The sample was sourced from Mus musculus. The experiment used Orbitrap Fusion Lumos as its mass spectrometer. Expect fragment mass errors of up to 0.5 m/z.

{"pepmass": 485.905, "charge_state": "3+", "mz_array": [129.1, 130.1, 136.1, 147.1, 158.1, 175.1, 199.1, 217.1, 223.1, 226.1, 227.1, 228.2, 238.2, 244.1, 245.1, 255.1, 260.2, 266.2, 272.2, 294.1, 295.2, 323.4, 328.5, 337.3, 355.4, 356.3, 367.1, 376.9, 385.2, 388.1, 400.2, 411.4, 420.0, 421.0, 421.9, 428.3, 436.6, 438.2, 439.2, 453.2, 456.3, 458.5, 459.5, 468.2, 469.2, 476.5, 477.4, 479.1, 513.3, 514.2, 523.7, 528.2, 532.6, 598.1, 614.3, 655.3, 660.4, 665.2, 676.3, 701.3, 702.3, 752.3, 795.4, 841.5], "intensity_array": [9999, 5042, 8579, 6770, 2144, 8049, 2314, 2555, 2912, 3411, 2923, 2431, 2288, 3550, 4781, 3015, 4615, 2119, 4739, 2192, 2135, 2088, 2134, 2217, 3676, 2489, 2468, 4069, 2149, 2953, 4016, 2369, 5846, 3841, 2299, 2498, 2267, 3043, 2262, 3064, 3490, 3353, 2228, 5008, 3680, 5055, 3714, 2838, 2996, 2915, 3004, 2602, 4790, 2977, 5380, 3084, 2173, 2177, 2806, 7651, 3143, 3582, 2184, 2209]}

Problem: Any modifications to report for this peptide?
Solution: Yes, it is modified: oxidation on M1.

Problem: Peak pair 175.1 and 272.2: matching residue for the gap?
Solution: Measured gap 97.1 versus residue mass 97.1: a match to proline (P).

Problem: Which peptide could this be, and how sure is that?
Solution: M(+15.99)NLQDHSTLQPR
Estimated confidence: very high, 99%

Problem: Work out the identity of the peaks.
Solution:
y1	175.1
y2	272.2
y3	400.2
y4	513.3
y5	614.3
y6	701.3
y7^2+	420.0
y10^2+	598.1
y11^2+	655.3
b2-18	244.1
y6 isotope	702.3

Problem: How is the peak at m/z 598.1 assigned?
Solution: At m/z 598.1: y10^2+, corresponding to the last 10 residues (LQDHSTLQPR), charge 2+.

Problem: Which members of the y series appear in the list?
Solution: y1, y2, y3, y4, y5, y6, y7, y10 and y11.

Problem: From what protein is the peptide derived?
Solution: Pleckstrin homology-like domain family B member 2 (Phldb2, Q8K1N2), residues 210 to 221.